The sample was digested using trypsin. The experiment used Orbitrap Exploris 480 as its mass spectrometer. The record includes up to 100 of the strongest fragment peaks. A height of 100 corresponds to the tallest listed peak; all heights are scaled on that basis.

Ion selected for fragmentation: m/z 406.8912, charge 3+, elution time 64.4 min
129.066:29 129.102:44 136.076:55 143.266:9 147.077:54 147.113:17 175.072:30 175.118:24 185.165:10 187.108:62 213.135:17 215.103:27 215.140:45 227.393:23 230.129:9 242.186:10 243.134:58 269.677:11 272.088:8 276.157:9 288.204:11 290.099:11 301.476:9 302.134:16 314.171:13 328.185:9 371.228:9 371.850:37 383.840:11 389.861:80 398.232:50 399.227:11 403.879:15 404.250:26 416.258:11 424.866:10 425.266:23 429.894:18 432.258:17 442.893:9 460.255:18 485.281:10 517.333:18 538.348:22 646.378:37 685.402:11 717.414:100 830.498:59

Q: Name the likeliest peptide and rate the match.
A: SSDVIAELKEK (confidence 0.99)

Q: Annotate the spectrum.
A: 129.102 (y1-H2O), 147.077 (a2), 147.113 (y1), 175.072 (b2), 272.088 (b3-H2O), 276.157 (y2), 290.099 (b3), 302.134 (int. SDV), 314.171 (int. IAE), 328.185 (int. DVI), 371.228 (int. ELK), 399.227 (int. DVIA), 404.250 (y3), 517.333 (y4), 646.378 (y5), 717.414 (y6), 830.498 (y7)

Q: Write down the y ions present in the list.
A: y1, y2, y3, y4, y5, y6 and y7.

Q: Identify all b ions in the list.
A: b2 and b3.